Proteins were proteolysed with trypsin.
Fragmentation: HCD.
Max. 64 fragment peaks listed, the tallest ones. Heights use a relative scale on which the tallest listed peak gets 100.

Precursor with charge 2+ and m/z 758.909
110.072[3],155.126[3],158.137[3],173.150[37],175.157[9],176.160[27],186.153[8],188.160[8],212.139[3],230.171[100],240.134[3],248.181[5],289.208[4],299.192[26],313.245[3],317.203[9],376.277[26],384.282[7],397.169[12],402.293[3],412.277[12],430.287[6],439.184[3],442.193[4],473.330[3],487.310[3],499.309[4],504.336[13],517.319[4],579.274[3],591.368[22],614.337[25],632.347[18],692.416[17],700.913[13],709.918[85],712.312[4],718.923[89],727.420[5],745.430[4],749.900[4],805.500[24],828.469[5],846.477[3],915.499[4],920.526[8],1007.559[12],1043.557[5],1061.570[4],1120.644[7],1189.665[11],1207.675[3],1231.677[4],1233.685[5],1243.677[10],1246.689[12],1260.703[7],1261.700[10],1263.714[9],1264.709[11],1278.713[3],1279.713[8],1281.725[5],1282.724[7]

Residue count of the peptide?
Residue count: 9.

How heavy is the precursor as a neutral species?
Mass (neutral) 1515.803 Da, computed as (m/z − 1.00728) × 2.

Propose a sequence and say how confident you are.
[TMT6plex]-S[Phospho]LSDLTSQK[TMT6plex] - secure, 99%

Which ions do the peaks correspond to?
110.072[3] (n/a),155.126[3] (n/a),158.137[3] (n/a),173.150[37] (n/a),175.157[9] (n/a),176.160[27] (n/a),186.153[8] (n/a),188.160[8] (n/a),212.139[3] (n/a),230.171[100] (intact tag),240.134[3] (n/a),248.181[5] (n/a),289.208[4] (n/a),299.192[26] (n/a),313.245[3] (n/a),317.203[9] (n/a),376.277[26] (y1),384.282[7] (n/a),397.169[12] (b1),402.293[3] (n/a),412.277[12] (b2-98),430.287[6] (n/a),439.184[3] (n/a),442.193[4] (n/a),473.330[3] (n/a),487.310[3] (y2-17),499.309[4] (b3-98),504.336[13] (y2),517.319[4] (n/a),579.274[3] (b3-18),591.368[22] (y3),614.337[25] (b4-98),632.347[18] (n/a),692.416[17] (y4),700.913[13] (n/a),709.918[85] (precursor-98^2),712.312[4] (b4),718.923[89] (n/a),727.420[5] (b5-98),745.430[4] (n/a),749.900[4] (precursor-18^2),805.500[24] (y5),828.469[5] (b6-98),846.477[3] (n/a),915.499[4] (b7-98),920.526[8] (y6),1007.559[12] (y7),1043.557[5] (b8-98),1061.570[4] (n/a),1120.644[7] (y8),1189.665[11] (n/a),1207.675[3] (n/a),1231.677[4] (n/a),1233.685[5] (n/a),1243.677[10] (n/a),1246.689[12] (n/a),1260.703[7] (n/a),1261.700[10] (n/a),1263.714[9] (n/a),1264.709[11] (n/a),1278.713[3] (n/a),1279.713[8] (n/a),1281.725[5] (n/a),1282.724[7] (n/a)

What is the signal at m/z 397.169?
m/z 397.169 is due to b1, that is, the first residue (S), charge 1+.

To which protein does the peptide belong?
Friend virus susceptibility protein 1 (Fv1, P70213), residues 244 to 252 (shared; other genes: 3).

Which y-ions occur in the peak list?
y1, y2, y3, y4, y5, y6, y7 and y8.

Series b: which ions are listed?
b1 and b4.